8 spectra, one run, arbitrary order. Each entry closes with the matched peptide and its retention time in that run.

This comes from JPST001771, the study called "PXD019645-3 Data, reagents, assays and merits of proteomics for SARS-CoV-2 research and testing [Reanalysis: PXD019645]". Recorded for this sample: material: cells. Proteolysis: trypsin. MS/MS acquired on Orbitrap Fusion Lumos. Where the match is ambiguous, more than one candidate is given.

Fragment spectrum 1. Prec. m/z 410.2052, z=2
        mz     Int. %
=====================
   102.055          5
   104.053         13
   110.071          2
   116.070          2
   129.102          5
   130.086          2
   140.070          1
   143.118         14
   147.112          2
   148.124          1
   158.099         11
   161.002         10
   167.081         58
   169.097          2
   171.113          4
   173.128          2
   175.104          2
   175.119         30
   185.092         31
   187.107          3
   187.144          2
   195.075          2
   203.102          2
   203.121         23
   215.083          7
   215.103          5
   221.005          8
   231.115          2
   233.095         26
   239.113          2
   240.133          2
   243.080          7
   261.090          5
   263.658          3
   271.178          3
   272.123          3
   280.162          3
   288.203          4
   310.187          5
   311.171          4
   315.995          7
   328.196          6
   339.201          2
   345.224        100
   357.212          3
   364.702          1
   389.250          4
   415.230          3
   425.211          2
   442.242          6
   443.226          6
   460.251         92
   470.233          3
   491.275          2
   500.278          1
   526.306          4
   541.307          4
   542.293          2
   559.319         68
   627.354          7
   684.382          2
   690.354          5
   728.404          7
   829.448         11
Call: EMVDGLR, high
Ion assignments: a1 at 102.055, immonium M at 104.053, int GL-CO at 143.118, int GL at 171.113, y1 at 175.119, int VD-CO at 187.107, int MV-CO at 203.121, int VD at 215.103, int MV at 231.115, a2 at 233.095, b2-H2O at 243.080, b2 at 261.090, y2-NH3 at 271.178, int VDG at 272.123, y5^2 at 280.162, y2 at 288.203, y3-NH3 at 328.196, y3 at 345.224, y4-H2O at 442.242, y4-NH3 at 443.226, y4 at 460.251, y5-H2O at 541.307, y5-NH3 at 542.293, y5 at 559.319, y6 at 690.354
RT (min): 6.6

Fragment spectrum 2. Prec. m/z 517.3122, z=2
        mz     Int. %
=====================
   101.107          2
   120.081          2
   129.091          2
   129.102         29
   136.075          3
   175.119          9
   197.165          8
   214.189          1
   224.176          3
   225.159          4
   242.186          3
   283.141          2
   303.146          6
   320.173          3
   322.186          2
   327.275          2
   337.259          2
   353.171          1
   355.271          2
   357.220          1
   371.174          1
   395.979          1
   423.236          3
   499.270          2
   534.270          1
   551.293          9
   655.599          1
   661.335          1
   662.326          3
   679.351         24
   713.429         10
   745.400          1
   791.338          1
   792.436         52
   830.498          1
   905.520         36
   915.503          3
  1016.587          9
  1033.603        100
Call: KLIQQTFR, high
Ion assignments: a1 at 101.107, immonium F at 120.081, y1 at 175.119, a2 at 214.189, b2-H2O at 224.176, b2-NH3 at 225.159, b2 at 242.186, y2 at 322.186, a3 at 327.275, b3-H2O at 337.259, b3 at 355.271, y3 at 423.236, y4-NH3 at 534.270, y4 at 551.293, y5-H2O at 661.335, y5-NH3 at 662.326, y5 at 679.351, y6 at 792.436, y7 at 905.520
RT (min): 4.8

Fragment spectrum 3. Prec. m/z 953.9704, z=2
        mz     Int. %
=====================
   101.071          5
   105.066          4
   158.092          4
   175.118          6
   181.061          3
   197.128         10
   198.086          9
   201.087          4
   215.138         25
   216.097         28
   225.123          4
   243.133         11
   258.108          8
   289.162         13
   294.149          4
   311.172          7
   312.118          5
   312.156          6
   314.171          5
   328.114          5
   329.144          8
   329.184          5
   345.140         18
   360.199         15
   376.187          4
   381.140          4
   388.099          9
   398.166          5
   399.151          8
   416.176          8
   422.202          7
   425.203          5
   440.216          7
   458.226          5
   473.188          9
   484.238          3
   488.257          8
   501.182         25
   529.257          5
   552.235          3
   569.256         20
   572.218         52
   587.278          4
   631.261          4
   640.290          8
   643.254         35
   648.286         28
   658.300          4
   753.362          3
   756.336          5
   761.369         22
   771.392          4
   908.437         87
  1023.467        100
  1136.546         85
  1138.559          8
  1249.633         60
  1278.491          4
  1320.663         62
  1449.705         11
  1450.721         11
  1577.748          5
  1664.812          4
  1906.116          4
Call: ELSQEALLDFLC[Carbamidomethyl]QAGGR, high
Ion assignments: immonium Q at 101.071, y1-NH3 at 158.092, y1 at 175.118, int SQ-H2O at 198.086, int EA at 201.087, a2 at 215.138, int SQ at 216.097, b2-H2O at 225.123, b2 at 243.133, int QE at 258.108, y3 at 289.162, int LSQ-H2O at 311.172, b3-H2O at 312.156, int EAL at 314.171, int QEA at 329.144, int LSQ at 329.184, int SQE at 345.140, y4 at 360.199, int LDF at 376.187, int SQEA at 416.176, b4-H2O at 440.216, b4 at 458.226, y5 at 488.257, b5-H2O at 569.256, y6-NH3 at 631.261, b6-H2O at 640.290, y6 at 648.286, b6 at 658.300, y7 at 761.369, b7 at 771.392, y8 at 908.437, y9 at 1023.467, y10 at 1136.546, y11 at 1249.633, y12 at 1320.663, y13 at 1449.705, y14 at 1577.748, y15 at 1664.812
RT (min): 16.4

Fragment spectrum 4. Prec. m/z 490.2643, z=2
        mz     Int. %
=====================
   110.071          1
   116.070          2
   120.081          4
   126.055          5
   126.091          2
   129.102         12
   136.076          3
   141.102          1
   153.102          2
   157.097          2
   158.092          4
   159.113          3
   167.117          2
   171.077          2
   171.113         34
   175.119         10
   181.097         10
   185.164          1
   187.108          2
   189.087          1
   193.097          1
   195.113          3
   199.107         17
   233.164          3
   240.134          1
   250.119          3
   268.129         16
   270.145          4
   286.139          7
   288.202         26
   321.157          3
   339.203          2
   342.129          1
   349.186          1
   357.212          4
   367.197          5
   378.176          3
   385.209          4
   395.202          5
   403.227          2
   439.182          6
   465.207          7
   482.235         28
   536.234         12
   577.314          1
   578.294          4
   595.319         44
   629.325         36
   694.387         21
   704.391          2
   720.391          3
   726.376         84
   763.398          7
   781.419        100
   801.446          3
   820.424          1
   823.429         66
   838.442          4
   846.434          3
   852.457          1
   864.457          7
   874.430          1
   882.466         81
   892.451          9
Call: GVPPPEDLR, high
Ion assignments: a2 at 129.102, b2 at 157.097, y1-NH3 at 158.092, y1 at 175.119, y2 at 288.202, int PED at 342.129, y3 at 403.227, int PPED at 439.182, int PPPED at 536.234, y5 at 629.325, y6 at 726.376, y7 at 823.429
RT (min): 6.3

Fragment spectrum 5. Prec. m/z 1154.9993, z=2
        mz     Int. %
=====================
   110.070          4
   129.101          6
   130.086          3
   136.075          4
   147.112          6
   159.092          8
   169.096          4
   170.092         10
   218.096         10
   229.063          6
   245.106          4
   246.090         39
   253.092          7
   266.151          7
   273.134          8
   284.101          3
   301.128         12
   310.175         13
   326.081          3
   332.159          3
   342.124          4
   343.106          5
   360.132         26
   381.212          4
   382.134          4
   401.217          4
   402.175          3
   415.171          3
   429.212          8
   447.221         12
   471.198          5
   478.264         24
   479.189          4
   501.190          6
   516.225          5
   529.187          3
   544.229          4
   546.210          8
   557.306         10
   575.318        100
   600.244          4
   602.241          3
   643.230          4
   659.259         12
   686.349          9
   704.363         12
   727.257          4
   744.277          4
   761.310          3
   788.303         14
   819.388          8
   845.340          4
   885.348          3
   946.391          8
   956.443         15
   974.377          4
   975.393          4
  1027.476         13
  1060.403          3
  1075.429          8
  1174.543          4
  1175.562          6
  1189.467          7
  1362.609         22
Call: NMNWNTWGMFAHDEPPAYK, high
Ion assignments: immonium H at 110.070, y1-H2O at 129.101, y1-NH3 at 130.086, immonium Y at 136.075, y1 at 147.112, immonium W at 159.092, int PA at 169.096, a2 at 218.096, b2-NH3 at 229.063, b2 at 246.090, int HD at 253.092, int PPA at 266.151, int NW-CO at 273.134, int NW at 301.128, y2 at 310.175, int PAY at 332.159, b3-H2O at 342.124, b3-NH3 at 343.106, b3 at 360.132, y3 at 381.212, int HDE at 382.134, int WNT at 402.175, int NWN at 415.171, int PPAY at 429.212, int FAHD at 471.198, y4 at 478.264, int HDEP at 479.189, b4-NH3 at 529.187, b4 at 546.210, y5 at 575.318, b5-NH3 at 643.230, y6-H2O at 686.349, y6 at 704.363, b6-NH3 at 744.277, b6 at 761.310, y7 at 819.388, y8 at 956.443, y9 at 1027.476, y10 at 1174.543, y12 at 1362.609
RT (min): 12.6

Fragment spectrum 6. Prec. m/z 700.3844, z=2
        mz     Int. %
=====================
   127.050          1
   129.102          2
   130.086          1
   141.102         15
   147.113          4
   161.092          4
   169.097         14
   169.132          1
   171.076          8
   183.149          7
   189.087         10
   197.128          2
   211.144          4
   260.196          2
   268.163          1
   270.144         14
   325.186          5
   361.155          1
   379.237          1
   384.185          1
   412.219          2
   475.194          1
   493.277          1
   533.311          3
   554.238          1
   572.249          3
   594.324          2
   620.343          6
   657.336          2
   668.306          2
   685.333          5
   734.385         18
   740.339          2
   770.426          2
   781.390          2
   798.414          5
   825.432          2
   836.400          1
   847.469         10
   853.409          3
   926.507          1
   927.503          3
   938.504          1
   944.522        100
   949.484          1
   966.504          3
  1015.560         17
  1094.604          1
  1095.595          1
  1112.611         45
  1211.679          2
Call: TSVPAPLNSC[Carbamidomethyl]LLK, high
Ion assignments: y1-H2O at 129.102, y1-NH3 at 130.086, int PA-CO at 141.102, y1 at 147.113, a2 at 161.092, int PA at 169.097, int VP-CO at 169.132, b2-H2O at 171.076, int PL-CO at 183.149, b2 at 189.087, int VP at 197.128, int PL at 211.144, y2 at 260.196, int VPA at 268.163, b3-H2O at 270.144, int PLN at 325.186, int SC[Carbamidomethyl]L at 361.155, int PAPL at 379.237, int PLNS at 412.219, int LNSC[Carbamidomethyl] at 475.194, int PAPLN at 493.277, y4 at 533.311, int PLNSC[Carbamidomethyl] at 572.249, y5 at 620.343, int PLNSC[Carbamidomethyl]L at 685.333, y6 at 734.385, y7 at 847.469, y8-H2O at 926.507, y8-NH3 at 927.503, y8 at 944.522, y9 at 1015.560, y10-H2O at 1094.604, y10-NH3 at 1095.595, y10 at 1112.611, y11 at 1211.679
RT (min): 11.2

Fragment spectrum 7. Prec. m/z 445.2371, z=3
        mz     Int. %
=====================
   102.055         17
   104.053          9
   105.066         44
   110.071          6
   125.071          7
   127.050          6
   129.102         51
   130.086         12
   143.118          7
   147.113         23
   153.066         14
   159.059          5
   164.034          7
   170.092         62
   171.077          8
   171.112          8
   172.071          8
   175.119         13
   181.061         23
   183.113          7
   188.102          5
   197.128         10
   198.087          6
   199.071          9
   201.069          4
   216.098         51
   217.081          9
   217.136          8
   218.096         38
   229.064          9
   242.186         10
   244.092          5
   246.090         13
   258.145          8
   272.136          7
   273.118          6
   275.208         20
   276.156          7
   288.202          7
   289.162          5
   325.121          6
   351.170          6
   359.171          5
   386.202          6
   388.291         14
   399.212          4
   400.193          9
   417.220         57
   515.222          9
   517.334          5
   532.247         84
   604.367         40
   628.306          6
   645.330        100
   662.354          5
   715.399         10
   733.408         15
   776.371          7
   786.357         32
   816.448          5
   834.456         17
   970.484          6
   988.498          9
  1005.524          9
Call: SQIGNTESELKK, high
Ion assignments: immonium E at 102.055, y1-H2O at 129.102, y1-NH3 at 130.086, y1 at 147.113, a2 at 188.102, b2-H2O at 198.087, b2-NH3 at 199.071, b2 at 216.098, int GNT at 273.118, y2 at 275.208, b4 at 386.202, y3 at 388.291, y4 at 517.334, y5 at 604.367, y6-H2O at 715.399, y6 at 733.408, y7-H2O at 816.448, y7 at 834.456, y9-NH3 at 988.498, y9 at 1005.524
RT (min): 3.8

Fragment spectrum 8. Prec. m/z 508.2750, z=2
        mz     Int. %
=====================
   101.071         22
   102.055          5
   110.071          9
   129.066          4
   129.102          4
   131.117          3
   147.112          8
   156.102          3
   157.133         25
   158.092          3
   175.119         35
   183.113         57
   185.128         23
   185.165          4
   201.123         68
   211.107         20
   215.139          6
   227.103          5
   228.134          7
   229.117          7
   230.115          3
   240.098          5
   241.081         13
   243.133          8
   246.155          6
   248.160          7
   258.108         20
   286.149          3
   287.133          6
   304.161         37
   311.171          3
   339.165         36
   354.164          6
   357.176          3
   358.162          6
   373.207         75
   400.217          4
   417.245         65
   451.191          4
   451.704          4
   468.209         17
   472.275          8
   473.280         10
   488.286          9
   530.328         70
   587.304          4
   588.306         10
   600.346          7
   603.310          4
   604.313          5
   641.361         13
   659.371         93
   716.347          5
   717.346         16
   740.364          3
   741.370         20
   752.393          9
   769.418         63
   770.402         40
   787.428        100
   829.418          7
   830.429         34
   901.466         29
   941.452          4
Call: EVQELLER, high
Ion assignments: immonium Q at 101.071, a1 at 102.055, y1-NH3 at 158.092, y1 at 175.119, a2 at 201.123, b2-H2O at 211.107, int EL-CO at 215.139, int VQ at 228.134, b2 at 229.117, int QE-CO at 230.115, int QE-H2O at 240.098, int EL at 243.133, int QE at 258.108, y2-H2O at 286.149, y2-NH3 at 287.133, y2 at 304.161, b3-H2O at 339.165, b3 at 357.176, y3-NH3 at 400.217, y3 at 417.245, b4-H2O at 468.209, y4 at 530.328, y5-H2O at 641.361, y5 at 659.371, y6-H2O at 769.418, y6-NH3 at 770.402, y6 at 787.428
RT (min): 7.9